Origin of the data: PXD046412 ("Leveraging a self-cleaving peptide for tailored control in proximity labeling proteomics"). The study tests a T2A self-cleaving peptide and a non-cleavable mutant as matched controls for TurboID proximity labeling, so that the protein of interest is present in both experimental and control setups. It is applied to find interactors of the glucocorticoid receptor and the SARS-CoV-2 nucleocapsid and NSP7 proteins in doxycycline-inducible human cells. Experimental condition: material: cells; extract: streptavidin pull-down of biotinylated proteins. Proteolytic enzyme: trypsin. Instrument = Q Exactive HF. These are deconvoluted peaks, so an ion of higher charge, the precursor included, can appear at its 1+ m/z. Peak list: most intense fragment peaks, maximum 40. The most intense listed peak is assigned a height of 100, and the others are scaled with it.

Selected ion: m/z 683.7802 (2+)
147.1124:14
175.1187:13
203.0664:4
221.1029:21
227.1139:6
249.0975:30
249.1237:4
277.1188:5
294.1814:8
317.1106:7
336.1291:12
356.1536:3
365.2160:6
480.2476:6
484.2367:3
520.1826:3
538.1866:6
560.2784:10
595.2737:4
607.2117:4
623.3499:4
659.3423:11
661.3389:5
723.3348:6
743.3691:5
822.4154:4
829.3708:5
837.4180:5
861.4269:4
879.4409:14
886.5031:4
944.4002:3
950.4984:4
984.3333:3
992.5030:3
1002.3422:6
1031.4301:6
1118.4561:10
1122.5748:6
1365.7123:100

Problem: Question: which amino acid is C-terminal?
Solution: Lysine, written K.

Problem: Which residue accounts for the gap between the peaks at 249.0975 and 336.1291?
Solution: The residue matching the gap of 87.0316 is serine (S), residue mass 87.0320.

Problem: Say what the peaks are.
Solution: 147.11 [y1], 294.18 [y2], 365.22 [y3], 480.25 [y4], 595.27 [y5], 829.37 [y7], 944.40 [y8], 1031.43 [y9], 1118.46 [y10], 249.10 [b2], 336.13 [b3], 538.19 [b5], 1002.34 [b9], 520.18 [b5-H2O], 607.21 [b6-H2O], 984.33 [b9-H2O], 221.10 [a2]

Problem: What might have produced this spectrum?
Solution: (-17.03)-QHSSDSFDDAFK
Conf.: 99%
Competing matches: none

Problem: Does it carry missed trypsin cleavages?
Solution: None.

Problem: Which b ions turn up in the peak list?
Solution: b2, b3, b5 and b9.

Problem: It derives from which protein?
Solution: Cap-specific mRNA (nucleoside-2'-O-)-methyltransferase 1 (CMTR1, Q8N1G2), residues 61 to 72.